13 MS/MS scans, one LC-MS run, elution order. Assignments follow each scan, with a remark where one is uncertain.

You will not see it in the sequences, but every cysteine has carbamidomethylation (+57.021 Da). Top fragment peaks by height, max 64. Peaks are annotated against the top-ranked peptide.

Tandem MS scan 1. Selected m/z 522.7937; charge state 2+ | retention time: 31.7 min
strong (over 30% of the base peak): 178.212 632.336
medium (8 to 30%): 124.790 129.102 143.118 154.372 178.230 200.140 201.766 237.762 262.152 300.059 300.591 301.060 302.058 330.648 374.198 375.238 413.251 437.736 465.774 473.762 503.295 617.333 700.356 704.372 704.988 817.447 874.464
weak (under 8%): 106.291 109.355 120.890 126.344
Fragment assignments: y2 +SR 262.152, y3 +I 375.238, y4 +Q 503.295, y5 +E 632.336, y6 +K[GG] 874.464, y6^2+ 437.736, b3 +VAK[GG] 413.251, a2 143.118
Best hit: VAK[GG]EQISR
Conf.: 99%
Precursor mass error: +0.5 ppm
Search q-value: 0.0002
Residues whose order the peaks leave open: V1-A2, S7-R8

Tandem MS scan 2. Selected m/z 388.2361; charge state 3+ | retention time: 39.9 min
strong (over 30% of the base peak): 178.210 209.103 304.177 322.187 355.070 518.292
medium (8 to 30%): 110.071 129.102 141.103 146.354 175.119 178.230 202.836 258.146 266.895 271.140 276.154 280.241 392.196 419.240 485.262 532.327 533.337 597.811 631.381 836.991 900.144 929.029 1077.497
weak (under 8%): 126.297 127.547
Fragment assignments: y2 +EK 276.154, y3 +K[GG] 518.292, y4 +I 631.381, b2 +HA 209.103, b3 +I 322.187, b4 +P 419.240, b5 +I 532.327, y1-18 129.102, y2-18 258.146, b3-18 304.177, Imm-H 110.071
Best hit: HAIPIIK[GG]EK
Conf.: 99%
Precursor mass error: -0.4 ppm
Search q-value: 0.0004
Residues whose order the peaks leave open: H1-A2, E8-K9

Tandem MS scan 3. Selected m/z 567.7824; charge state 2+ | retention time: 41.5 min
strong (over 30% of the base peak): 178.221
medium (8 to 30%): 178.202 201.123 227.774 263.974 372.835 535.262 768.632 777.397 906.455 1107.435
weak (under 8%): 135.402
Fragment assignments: y4 535.262, y5 +K[GG] 777.397, y6 +E 906.455, a2 201.123
Best hit: DIEK[GG]SICR
Conf.: 90%
Precursor mass error: +0.3 ppm
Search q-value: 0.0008
Residues whose order the peaks leave open: D1-I2, S5-R8

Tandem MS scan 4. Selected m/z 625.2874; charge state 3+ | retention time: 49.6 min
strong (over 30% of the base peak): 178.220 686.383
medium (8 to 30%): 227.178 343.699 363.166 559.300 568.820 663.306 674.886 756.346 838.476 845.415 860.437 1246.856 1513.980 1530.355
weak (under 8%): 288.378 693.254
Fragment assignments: y6 845.415, y10^2+ 663.306, y11^2+ +W 756.346, b3 +FSQ 363.166
Best hit: FSQWLDDHPSEK[GG]DR
Conf.: 60%

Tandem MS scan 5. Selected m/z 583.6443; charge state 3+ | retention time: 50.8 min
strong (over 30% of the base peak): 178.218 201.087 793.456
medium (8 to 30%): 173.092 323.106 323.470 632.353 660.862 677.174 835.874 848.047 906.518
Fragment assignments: y7 793.456, y10^2+ +K[GG]DL 632.353, y11^2+ +G 660.862, b2 +AE 201.087, a2 173.092
Best hit: AEVEGK[GG]DLPEHAVLK
Conf.: 90%
Precursor mass error: +0.3 ppm
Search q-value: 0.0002
Residues whose order the peaks leave open: A1-E2, V3-E4, K6-L8, P9-K15

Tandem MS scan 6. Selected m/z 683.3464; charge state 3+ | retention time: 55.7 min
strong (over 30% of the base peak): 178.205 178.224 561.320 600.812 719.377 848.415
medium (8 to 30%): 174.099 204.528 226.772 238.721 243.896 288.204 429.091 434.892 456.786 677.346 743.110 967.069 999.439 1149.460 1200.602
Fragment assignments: y2 +LR 288.204, y4 +CL 561.320, y9 1200.602, y9^2+ 600.812, b7 719.377, b8 +E 848.415, parent-18^3+ 677.346
Best hit: KGTVEGFEPADNK[GG]CLLR
Conf.: 90%
Precursor mass error: +0.8 ppm
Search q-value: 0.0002
Residues whose order the peaks leave open: K1-F7, P9-K13, C14-L15, L16-R17

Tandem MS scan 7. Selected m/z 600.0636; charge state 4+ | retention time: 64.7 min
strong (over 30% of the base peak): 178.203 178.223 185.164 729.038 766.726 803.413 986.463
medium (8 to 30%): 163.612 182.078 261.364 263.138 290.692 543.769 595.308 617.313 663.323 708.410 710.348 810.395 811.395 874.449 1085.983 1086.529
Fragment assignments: y7 803.413, y8 +A 874.449, y10 +PD 1086.529, y10^2+ 543.769, y19^3+ 766.726, a2 185.164
Best hit: VLK[GG]DSLHEKFPDAGEDELLK
Conf.: 55%
Other candidates: VLKDSLHEK[GG]FPDAGEDELLK, 35%

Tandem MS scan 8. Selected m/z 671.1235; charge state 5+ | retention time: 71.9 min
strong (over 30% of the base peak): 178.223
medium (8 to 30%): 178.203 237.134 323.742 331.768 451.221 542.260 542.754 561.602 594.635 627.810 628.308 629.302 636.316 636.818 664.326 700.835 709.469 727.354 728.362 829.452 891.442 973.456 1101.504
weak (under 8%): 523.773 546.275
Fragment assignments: y4 542.260, y5 +S 629.302, y6 +V 728.362, y8 +NM 973.456, y9 +Q 1101.504, y11^2+ +AV 636.316, y12^2+ +E 700.835, b2 +HV 237.134, b9^2+ 546.275, b10^2+ +Y 627.810, b11^3+ +P 451.221, y9-17^2+ 542.754, b5-17 664.326, b10^2+ 13C 628.308, y11^2+ 13C 636.818
Best hit: HVMAK[GG]HSSVYPTQEELEAVQNMVSHTER
Conf.: 90%
Precursor mass error: +1.2 ppm
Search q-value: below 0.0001
Residues whose order the peaks leave open: H1-V2, M3-V9, T12-L16, A18-V19, N21-M22, H25-R28

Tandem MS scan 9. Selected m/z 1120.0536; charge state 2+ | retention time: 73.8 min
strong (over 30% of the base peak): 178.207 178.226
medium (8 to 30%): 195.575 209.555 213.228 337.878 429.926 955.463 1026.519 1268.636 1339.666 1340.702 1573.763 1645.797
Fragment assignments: y7 955.463, y8 +A 1026.519, y9 +K[GG] 1268.636, y10 +A 1339.666, y12 +SF 1573.763
Best hit: VQGYFASFAK[GG]AYETVCKR
Conf.: 85%
Precursor mass error: +1.6 ppm
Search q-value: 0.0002
Residues whose order the peaks leave open: V1-A6, S7-F8, Y12-R18

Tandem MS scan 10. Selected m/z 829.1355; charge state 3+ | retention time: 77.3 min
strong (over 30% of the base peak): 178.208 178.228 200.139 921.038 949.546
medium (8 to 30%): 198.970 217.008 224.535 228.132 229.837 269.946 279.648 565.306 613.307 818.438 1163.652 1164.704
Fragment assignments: y16^2+ 921.038, y17^2+ +G 949.546, b2 +QV 228.132, y9-17 1163.652, a2 200.139
Best hit: QVVNFGPGPAKLPHSVLLEIQK[GG]
Conf.: 30%
Other candidates: QVVNFGPGPAK[GG]LPHSVLLEIQK, 25%

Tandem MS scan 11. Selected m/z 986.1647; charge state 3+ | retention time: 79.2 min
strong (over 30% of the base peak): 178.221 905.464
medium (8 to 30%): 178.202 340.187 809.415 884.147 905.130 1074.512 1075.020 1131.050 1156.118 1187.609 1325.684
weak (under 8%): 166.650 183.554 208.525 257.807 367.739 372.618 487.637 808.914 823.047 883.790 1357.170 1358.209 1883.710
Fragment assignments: y11 1187.609, y16^2+ 808.914, y19^2+ +CEK[GG] 1074.512, y20^2+ +L 1131.050, y24^2+ 1357.170, y24^3+ 905.130, y16^2+ 13C 809.415, y24^3+ 13C 905.464, y19^2+ 13C 1075.020
Best hit: GWPLELLCEK[GG]SIGTANRPM[Oxidation]GAGEALR
Conf.: 60%

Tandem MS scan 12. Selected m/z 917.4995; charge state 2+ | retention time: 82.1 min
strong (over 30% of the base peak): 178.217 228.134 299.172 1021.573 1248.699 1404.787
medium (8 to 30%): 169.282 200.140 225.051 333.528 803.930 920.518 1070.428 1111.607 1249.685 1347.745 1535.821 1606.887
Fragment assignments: y7 920.518, y8 +T 1021.573, y10 +NL 1248.699, y11 +V 1347.745, y12 +G 1404.787, y13 +M 1535.821, y14 +A 1606.887, y14^2+ 803.930, b2 +NL 228.134, b3 +A 299.172, a2 200.140
Best hit: NLAMGVNLTSMSK[GG]ILK
Conf.: 60%
Other candidates: NLAMGVNLTSMSKILK[GG], 30%

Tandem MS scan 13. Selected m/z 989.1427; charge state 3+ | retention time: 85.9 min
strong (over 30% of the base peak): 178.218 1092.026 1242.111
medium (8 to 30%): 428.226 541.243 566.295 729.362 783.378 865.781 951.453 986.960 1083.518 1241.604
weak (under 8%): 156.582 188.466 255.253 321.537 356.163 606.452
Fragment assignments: y5 566.295, y6 +Y 729.362, y16^2+ 951.453, y17^2+ +A 986.960, y19^2+ +PL 1092.026, y21^2+ +GK[GG] 1241.604, b3 +[Gln->pyro-Glu]-QML 356.163, b5 +QG 541.243, b6 +K[GG] 783.378, y19-17^2+ 1083.518, QGK[GG] internal 428.226, y21^2+ 13C 1242.111
Best hit: [Gln->pyro-Glu]-QMLQGK[GG]PLADTMRPDTLQDYFGQSK
Conf.: 90%
Precursor mass error: -1.6 ppm
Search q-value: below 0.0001
Residues whose order the peaks leave open: Q1-L3, P7-L8, D10-D19, F21-K25

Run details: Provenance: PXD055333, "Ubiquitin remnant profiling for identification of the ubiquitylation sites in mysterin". Source organism: Homo sapiens. Conditions of this sample: strain: HEK293T; material: cells; genotype: mysterin ATPase mutant (K2426A/K2775A) overexpression; extract: K-ε-GG ubiquitin remnant peptide enrichment. The proteins had been digested by trypsin. The measurements used Orbitrap Fusion Lumos as the mass spectrometer and HCD for fragmentation.